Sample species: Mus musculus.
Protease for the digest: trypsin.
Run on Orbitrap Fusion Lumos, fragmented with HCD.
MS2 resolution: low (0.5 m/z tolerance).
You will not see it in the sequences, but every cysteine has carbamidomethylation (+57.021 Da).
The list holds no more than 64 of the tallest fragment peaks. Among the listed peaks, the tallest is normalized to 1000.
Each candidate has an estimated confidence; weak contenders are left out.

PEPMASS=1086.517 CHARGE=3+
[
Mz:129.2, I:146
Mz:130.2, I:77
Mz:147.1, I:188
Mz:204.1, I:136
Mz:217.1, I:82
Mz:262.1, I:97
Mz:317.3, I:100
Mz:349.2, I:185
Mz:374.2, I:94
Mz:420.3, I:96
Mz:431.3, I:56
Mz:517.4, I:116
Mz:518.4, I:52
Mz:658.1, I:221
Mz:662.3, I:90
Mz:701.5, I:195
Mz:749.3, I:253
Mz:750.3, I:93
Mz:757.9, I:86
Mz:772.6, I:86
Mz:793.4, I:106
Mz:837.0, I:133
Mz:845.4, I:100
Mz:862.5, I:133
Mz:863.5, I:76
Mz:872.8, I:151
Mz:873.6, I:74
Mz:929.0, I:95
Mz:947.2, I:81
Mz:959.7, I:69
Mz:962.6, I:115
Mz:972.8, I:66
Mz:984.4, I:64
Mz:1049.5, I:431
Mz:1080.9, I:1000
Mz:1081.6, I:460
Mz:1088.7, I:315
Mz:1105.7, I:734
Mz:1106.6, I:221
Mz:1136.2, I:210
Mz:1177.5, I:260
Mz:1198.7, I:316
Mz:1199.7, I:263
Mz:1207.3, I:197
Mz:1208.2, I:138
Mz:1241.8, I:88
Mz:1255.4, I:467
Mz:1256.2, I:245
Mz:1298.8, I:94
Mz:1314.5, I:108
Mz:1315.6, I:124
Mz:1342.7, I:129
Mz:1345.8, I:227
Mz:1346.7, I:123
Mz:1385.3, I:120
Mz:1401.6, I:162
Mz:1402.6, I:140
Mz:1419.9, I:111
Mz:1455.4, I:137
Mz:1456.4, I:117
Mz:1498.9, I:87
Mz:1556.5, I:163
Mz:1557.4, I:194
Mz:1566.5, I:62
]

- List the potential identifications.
  LMEVEQDQRITAEEAISHEWISGNAASDK [0.99]

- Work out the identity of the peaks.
  y1-H2O: 129.2
y1: 147.1
a2: 217.1
y2: 262.1
y3: 349.2
b3: 374.2
y4: 420.3
y12++: 658.1
y7: 662.3
y13++: 701.5
y8: 749.3
y8 13C: 750.3
y14++: 757.9
b13++: 772.6
y15++: 793.4
b14++: 837.0
b7 or y9-NH3: 845.4
y9: 862.5
b15++: 872.8
b16++: 929.0
b17++: 972.8
precursor-H2O+++: 1080.9
b19++: 1105.7
y11: 1177.5
b20++: 1198.7
y22++: 1207.3
b21++: 1255.4
b22++: 1298.8
y12: 1314.5
y13: 1401.6
y13 13C: 1402.6
b25++: 1419.9
b26++: 1455.4
b27++: 1498.9
b28++: 1556.5

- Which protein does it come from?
  CaM kinase-like vesicle-associated protein (Camkv, Q3UHL1), residues 266 to 294.

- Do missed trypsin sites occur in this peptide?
  Cleavage did not occur after R9; the total is 1.

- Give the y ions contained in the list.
  y1, y2, y3, y4, y7, y8, y9, y11, y12, y13, y14, y15 and y22.

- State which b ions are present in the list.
  b3, b13, b14, b15, b16, b17, b19, b20, b21, b22, b25, b26, b27 and b28.